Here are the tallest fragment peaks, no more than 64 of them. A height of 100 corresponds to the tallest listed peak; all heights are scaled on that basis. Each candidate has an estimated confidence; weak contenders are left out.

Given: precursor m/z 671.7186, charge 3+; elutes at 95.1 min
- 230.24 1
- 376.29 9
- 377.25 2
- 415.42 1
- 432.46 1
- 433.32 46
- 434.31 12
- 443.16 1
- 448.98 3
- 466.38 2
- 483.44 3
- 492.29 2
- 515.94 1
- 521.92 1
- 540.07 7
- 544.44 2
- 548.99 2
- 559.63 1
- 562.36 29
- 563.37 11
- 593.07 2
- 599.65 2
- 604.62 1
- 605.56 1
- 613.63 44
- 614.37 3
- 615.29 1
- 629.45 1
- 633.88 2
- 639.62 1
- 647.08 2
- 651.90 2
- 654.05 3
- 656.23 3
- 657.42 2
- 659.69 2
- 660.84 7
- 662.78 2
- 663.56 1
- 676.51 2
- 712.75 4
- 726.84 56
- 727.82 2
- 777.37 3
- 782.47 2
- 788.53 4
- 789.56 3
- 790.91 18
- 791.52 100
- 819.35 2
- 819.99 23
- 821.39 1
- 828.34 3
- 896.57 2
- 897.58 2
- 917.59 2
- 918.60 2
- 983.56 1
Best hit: (tmt)-HVSTGGGASLELLEGK(tmt) [99%]
Modified residues: a TMT 6/10/11-plex tag on the N-terminus and a TMT 6/10/11-plex tag on K16; Mass error: +1.6 ppm; Specificity: one end was not made by the enzyme; Order taken from the database: H1-G5, G6-A8
Peak annotations: y1+ 376.29 | y1+ iso1 377.25 | y2+ 433.32 | y2+ iso1 434.31 | b8++ 448.98 | b9-H2O++ 483.44 | y3-H2O+ 544.44 | b10++ 548.99 | y3+ 562.36 | y3+ iso1 563.37 | b11++ 613.63 | y10-H2O++ 614.37 | y11++ 651.90 | b12-H2O++ 660.84 | b13++ 726.84 | y5+ 788.53 | y5+ iso1 789.56 | b14++ 790.91 | b9+ 983.56

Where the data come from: The biological source of the sample is Homo sapiens. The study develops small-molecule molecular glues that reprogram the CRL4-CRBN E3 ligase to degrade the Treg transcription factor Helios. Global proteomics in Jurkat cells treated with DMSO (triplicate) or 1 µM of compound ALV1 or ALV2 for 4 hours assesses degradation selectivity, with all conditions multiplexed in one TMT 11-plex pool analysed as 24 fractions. Conditions of this sample: run type: fraction series; strain: Jurkat; material: cells; health: T-cell acute lymphoblastic leukemia cell line; time: 4 hours; tmt channels: vehicle (DMSO) x3, ALV1 1 µM, ALV2 1 µM; fraction: 10. The peptides result from digestion with trypsin. Instrument: Orbitrap Fusion Lumos (fragmentation by CID). Fragment m/z values are accurate only to about 0.5.